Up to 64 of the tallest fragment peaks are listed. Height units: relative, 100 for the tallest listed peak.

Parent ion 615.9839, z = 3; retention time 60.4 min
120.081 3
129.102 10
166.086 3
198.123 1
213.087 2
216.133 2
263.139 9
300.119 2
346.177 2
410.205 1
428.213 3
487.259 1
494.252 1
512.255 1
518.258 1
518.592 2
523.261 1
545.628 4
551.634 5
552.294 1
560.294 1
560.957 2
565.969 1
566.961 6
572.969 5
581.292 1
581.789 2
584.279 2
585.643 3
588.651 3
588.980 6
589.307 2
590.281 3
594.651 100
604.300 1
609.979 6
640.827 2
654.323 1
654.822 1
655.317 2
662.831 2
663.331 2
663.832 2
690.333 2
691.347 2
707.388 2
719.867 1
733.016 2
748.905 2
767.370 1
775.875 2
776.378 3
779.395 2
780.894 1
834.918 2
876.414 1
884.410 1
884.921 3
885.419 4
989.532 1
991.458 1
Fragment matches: y1 at 166.086; y6 at 779.395; y8 at 989.532; y13++ at 707.388; y14++ at 780.894; y15+++ at 572.969; b12++ at 662.831; b11-H2O++ at 589.307; b12-NH3++ at 654.323; b14-NH3++ at 775.875; parent-CH4SO+++ at 594.651; parent-H2O+++ at 609.979; Imm-F at 120.081; b12-NH3++ M+1 at 654.822; b12-NH3++ M+2 at 655.317; b12++ M+1 at 663.331; b12++ M+2 at 663.832; b14-NH3++ M+1 at 776.378
Sequences that fit:
* ERM(ox)GRGPGPLQERSLF (confidence 0.90)
Modifications: oxidation on M3; Molecular formula: C78H128N26O24S; Theoretical neutral mass: 1844.9316 Da; Bonds covered: 7 of 15; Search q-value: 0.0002; Taxon: Homo sapiens; Observed mass: 1844.930 Da; Order taken from the database: G4-G8, P9-L10, Q11-E12, R13-L15

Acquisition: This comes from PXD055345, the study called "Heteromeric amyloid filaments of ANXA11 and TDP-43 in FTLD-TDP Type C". Sample source (organism): Homo sapiens. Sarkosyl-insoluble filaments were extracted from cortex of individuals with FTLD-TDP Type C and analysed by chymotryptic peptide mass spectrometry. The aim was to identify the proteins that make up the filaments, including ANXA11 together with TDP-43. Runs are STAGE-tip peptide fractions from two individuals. Recorded for this sample: material: prefrontal cortex, sarkosyl-insoluble filament extract; clinical group: FTLD-TDP type C; extract: sarkosyl-insoluble, chymotrypsin digest; fraction: 4. Peptides were generated by digestion with chymotrypsin. The instrument in this experiment was Q Exactive Plus; ions were fragmented by HCD.